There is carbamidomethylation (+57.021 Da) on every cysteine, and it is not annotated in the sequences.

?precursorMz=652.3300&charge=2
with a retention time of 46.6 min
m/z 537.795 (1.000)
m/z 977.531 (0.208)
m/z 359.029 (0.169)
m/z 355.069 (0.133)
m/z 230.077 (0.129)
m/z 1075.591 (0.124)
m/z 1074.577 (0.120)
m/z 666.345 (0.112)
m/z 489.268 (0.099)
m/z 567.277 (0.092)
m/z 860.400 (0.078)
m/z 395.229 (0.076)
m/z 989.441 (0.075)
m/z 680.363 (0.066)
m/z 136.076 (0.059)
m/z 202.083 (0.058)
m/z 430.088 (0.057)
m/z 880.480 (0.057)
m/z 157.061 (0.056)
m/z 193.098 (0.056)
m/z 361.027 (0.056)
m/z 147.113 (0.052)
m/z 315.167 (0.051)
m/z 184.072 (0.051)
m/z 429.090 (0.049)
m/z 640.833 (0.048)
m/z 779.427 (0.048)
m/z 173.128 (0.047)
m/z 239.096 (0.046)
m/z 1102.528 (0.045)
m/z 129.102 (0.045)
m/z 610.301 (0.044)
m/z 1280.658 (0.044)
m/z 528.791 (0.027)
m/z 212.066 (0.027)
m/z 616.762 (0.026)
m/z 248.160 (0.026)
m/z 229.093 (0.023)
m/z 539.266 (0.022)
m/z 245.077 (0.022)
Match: NN(+0.98)PPTLVGDFTK
How sure: 60%
Other candidates: N(+0.98)NPPTLVGDFTK, 40%
Same sequence; the site is what is uncertain.
Protein's organism: Homo sapiens
Observed mass: 1302.645 Da
Peaks accounted for (best match): y1-H2O 129.10 | y1 147.11 | a2 202.08 | b2-H2O 212.07 | b2 230.08 | y2 248.16 | y3 395.23 | y9++ 489.27 | y10-H2O++ 528.79 | y10++ 537.80 | y5 567.28 | y6 666.35 | y7 779.43 | y8 880.48 | y9 977.53 | y10 1074.58

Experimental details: This sample is of Homo sapiens origin. The digest was prepared with trypsin. Ion dissociation was performed by HCD.